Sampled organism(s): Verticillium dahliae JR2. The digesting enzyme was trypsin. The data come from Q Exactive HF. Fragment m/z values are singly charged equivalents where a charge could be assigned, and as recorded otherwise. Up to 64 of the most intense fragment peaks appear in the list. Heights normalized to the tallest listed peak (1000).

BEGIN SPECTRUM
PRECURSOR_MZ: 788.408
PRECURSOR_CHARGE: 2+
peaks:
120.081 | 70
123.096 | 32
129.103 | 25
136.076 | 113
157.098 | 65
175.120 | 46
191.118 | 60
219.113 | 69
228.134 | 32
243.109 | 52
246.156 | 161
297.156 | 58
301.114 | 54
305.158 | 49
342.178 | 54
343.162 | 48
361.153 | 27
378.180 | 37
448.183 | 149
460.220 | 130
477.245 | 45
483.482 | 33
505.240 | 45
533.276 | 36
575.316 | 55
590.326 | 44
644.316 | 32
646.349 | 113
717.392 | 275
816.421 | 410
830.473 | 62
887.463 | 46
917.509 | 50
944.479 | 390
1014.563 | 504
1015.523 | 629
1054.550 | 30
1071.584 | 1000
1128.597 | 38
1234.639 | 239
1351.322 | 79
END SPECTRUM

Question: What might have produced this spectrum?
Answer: VGANYGPSLAATVEAR (prob. 99%)

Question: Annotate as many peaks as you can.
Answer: y1 (175.120); y2 (246.156); y5 (575.316); y6 (646.349); y7 (717.392); y8 (830.473); y9 (917.509); y10 (1014.563); y11 (1071.584); y12 (1234.639); b2 (157.098); b3 (228.134); b4 (342.178); b5 (505.240); y11-NH3 (1054.550); a2 (129.103); a5 (477.245); GAN internal (243.109); immonium Y (136.076)

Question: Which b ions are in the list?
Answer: b2, b3, b4 and b5.